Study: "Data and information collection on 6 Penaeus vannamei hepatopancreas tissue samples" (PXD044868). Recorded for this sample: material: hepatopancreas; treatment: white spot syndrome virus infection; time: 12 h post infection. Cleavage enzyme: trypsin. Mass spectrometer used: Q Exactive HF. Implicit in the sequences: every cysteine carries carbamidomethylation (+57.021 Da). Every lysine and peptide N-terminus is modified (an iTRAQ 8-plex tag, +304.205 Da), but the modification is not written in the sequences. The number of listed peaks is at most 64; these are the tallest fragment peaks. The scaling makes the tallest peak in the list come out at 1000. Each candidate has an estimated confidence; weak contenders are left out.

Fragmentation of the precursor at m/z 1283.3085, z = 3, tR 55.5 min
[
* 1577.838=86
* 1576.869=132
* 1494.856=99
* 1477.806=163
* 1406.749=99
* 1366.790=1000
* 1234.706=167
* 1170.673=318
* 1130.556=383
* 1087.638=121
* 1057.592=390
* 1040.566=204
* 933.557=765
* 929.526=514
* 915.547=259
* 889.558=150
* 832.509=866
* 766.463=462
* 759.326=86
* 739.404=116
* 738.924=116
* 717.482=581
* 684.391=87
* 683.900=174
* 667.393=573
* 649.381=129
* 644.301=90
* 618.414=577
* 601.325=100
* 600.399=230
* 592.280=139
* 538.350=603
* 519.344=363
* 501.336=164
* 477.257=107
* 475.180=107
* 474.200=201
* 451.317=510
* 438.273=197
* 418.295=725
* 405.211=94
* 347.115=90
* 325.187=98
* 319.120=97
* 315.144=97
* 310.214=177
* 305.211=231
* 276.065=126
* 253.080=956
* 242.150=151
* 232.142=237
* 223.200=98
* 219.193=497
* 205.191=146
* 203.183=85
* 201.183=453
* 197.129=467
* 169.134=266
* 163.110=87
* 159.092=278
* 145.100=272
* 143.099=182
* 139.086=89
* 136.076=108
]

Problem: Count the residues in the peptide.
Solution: Peptide length = 29 residues.

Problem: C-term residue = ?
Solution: K, lysine.

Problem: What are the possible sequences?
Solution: LTVVDTPGFGDAVDNSDCWQPVIQYVESK
Conf.: 0.99
Alternative assignments: none

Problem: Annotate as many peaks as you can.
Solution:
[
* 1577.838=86 [unassigned]
* 1576.869=132 [b13]
* 1494.856=99 [y10]
* 1477.806=163 [unassigned]
* 1406.749=99 [b11]
* 1366.790=1000 [y9]
* 1234.706=167 [b9]
* 1170.673=318 [y7]
* 1130.556=383 [unassigned]
* 1087.638=121 [b8]
* 1057.592=390 [y6]
* 1040.566=204 [y6-17]
* 933.557=765 [b6]
* 929.526=514 [y5]
* 915.547=259 [b6-18]
* 889.558=150 [unassigned]
* 832.509=866 [b5]
* 766.463=462 [y4]
* 759.326=86 [unassigned]
* 739.404=116 [unassigned]
* 738.924=116 [y10-18(2+)]
* 717.482=581 [b4]
* 684.391=87 [unassigned]
* 683.900=174 [y9(2+)]
* 667.393=573 [y3]
* 649.381=129 [y3-18]
* 644.301=90 [unassigned]
* 618.414=577 [b3]
* 601.325=100 [unassigned]
* 600.399=230 [b3-18]
* 592.280=139 [unassigned]
* 538.350=603 [y2]
* 519.344=363 [b2]
* 501.336=164 [b2-18]
* 477.257=107 [unassigned]
* 475.180=107 [int CWQ]
* 474.200=201 [int PGFGD]
* 451.317=510 [y1]
* 438.273=197 [int QPVI]
* 418.295=725 [b1]
* 405.211=94 [int IQY]
* 347.115=90 [unassigned]
* 325.187=98 [int QPV]
* 319.120=97 [unassigned]
* 315.144=97 [int WQ]
* 310.214=177 [int PVI]
* 305.211=231 [intact tag]
* 276.065=126 [int DC]
* 253.080=956 [unassigned]
* 242.150=151 [int IQ]
* 232.142=237 [unassigned]
* 223.200=98 [unassigned]
* 219.193=497 [unassigned]
* 205.191=146 [unassigned]
* 203.183=85 [unassigned]
* 201.183=453 [unassigned]
* 197.129=467 [int PV]
* 169.134=266 [int PV-28]
* 163.110=87 [unassigned]
* 159.092=278 [immonium W]
* 145.100=272 [unassigned]
* 143.099=182 [unassigned]
* 139.086=89 [unassigned]
* 136.076=108 [immonium Y]
]

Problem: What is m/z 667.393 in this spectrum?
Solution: Peak m/z 667.393 -> y3: the last 3 residues (ESK), charge 1+.

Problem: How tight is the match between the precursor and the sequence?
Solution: Theoretical m/z 1283.3151; mass error -5.2 ppm.

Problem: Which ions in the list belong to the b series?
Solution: b1, b2, b3, b4, b5, b6, b8, b9, b11 and b13.

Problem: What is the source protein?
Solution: Septin (C7M84_019190, A0A3R7PEA4), residues 66 to 94.